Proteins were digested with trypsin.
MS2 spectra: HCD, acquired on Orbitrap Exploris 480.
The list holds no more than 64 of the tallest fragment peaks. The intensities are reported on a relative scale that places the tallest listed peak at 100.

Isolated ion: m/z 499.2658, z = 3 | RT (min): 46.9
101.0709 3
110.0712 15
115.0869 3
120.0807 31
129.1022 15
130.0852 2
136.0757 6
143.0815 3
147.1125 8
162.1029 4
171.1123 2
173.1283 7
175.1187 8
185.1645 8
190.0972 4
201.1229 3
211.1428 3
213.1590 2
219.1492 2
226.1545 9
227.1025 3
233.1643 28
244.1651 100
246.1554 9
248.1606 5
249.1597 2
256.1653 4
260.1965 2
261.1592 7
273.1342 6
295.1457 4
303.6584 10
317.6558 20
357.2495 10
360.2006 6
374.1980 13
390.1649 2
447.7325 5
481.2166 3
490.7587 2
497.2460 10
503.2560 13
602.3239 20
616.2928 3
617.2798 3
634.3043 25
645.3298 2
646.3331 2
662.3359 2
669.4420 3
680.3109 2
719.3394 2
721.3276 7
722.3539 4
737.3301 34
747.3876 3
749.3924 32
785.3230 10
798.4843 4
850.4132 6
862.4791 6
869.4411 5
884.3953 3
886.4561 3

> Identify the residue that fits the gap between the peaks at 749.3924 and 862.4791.
The difference is 113.0867, which corresponds to leucine or isoleucine (L/I), residue mass 113.0841.

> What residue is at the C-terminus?
R, that is, arginine.

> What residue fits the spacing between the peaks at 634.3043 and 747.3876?
Observed difference: 113.0833. Matching residue: leucine or isoleucine (L/I). Residue mass: 113.0841.

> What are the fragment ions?
101.0709,a1
110.0712,imm(H)
120.0807,imm(F)
175.1187,y1
246.1554,y2
317.6558,b5^2
374.1980,b6^2
447.7325,b7^2
497.2460,b4
503.2560,y4
602.3239,y5
616.2928,b5-H2O
617.2798,b5-NH3
634.3043,b5
747.3876,b6
749.3924,y6
862.4791,y7

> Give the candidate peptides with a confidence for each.
QRPDHLFVQEAR [very strong]

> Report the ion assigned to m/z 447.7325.
At m/z 447.7325 the ion is b7^2, which denotes the first 7 residues (QRPDHLF), charge 2+.

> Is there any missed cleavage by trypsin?
None.